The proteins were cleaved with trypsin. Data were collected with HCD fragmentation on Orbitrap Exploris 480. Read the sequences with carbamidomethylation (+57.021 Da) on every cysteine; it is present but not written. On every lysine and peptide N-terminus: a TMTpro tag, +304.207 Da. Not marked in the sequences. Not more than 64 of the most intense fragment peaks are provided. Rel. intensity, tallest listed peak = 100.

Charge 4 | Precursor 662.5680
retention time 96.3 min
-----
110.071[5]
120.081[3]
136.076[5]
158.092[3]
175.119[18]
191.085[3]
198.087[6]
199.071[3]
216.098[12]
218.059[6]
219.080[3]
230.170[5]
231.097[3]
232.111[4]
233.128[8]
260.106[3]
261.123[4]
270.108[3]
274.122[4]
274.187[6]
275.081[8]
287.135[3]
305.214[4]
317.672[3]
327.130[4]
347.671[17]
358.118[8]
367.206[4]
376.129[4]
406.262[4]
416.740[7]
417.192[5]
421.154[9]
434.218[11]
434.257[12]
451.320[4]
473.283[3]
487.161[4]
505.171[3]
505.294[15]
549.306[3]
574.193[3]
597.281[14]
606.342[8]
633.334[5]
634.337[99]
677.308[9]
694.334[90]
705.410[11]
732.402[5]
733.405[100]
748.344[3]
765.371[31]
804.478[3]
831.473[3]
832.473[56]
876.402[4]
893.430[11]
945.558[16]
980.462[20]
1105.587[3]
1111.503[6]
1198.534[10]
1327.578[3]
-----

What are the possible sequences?
EAEVVLCGGTESMSQAPYCVR, probability 0.99

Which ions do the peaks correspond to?
imm Y 136.076, y1-17 158.092, y1 175.119, int SM-28 191.085, int SQ-18 198.087, int SQ 216.098, int CG 218.059, int SM 219.080, int TE 231.097, int CV-28 232.111, int PY-28 233.128, int CV 260.106, int PY 261.123, int LC 274.122, y2 274.187, int CGG 275.081, int SQA 287.135, cleaved tag 305.214, y5(2+) 347.671, int CGGT 376.129, a1 406.262, y3-17 417.192, int PYC 421.154, y3 434.218, b1 434.257, b2 505.294, y4 597.281, a3 606.342, b3 634.337, y5-17 677.308, y5 694.334, a4 705.410, b4 733.405, y6-17 748.344, y6 765.371, a5 804.478, b5 832.473, y7-17 876.402, y7 893.430, b6 945.558, y8 980.462, b7 1105.587, y9 1111.503, y10 1198.534, y11 1327.578

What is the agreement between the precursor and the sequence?
Compared with the calculated m/z (662.5676), the error amounts to +0.6 ppm.

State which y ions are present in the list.
y1, y2, y3, y4, y5, y6, y7, y8, y9, y10 and y11.

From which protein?
3-ketoacyl-CoA thiolase, mitochondrial (ACAA2, P42765), residues 110 to 130.